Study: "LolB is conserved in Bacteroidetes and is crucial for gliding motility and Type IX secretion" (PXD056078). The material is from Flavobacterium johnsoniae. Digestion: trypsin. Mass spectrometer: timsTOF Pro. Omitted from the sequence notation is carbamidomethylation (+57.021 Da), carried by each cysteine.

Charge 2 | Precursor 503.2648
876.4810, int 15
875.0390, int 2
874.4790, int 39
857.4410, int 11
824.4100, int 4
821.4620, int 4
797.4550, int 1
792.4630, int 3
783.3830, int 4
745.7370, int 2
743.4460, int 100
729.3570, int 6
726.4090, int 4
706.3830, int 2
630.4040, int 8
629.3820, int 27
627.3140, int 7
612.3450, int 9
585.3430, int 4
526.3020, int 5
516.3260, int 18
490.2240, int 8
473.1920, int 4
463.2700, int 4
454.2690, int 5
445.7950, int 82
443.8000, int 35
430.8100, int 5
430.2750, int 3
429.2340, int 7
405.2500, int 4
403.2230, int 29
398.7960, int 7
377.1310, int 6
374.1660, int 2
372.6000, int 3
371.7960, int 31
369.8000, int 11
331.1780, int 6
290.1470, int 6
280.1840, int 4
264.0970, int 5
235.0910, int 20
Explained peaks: 290.1470 = y2 +DR, 403.2230 = y3 +I, 743.4460 = y6 +NLL, 874.4790 = y7 +M, 377.1310 = b3 +MMN, 490.2240 = b4 +L, 726.4090 = y6-17, 857.4410 = y7-17, 429.2340 = y7-17^2, 473.1920 = b4-17, 235.0910 = a2
Possible sequences:
1) MMNLLIDR, 99%
Modified residues: none; Calculated mass: 1004.5147 Da; Share of listed intensity explained: 42%; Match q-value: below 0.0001; Measured neutral mass: 1004.515 Da